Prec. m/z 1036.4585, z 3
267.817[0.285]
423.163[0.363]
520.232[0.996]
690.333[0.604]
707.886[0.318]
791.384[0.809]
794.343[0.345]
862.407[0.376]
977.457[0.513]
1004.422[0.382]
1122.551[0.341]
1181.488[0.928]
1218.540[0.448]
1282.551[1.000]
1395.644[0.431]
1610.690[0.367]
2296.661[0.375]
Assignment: FEDGPNSTGVYMQASQLTGM(ox)DATGINDGSK
Assignment confidence: 90%
Mods: oxidation on M20 | Theoretical neutral mass: 3106.3496 Da | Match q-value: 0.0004 | Source protein: Cholesterol oxidase (ASPBRDRAFT_204420, A0A1L9URA2) | Protein positions: 296-325 | Neutral mass: 3106.354 Da | Order not shown by the fragments: F1-V10, Y11-A14, S15-Q16, G19-M20, G24-I25, N26-K30
Explained peaks: 423.16 internal YMQ | 520.23 y5 | 690.33 y7 | 791.38 y8 | 862.41 y9 | 977.46 y10 | 1004.42 b10 | 1181.49 y12 | 1282.55 y13 | 1395.64 y14 | 1610.69 y16

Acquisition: Organism(s): Aspergillus brasiliensis CBS 101740. The enzyme used for digestion was trypsin. MS instrument: Q Exactive HF.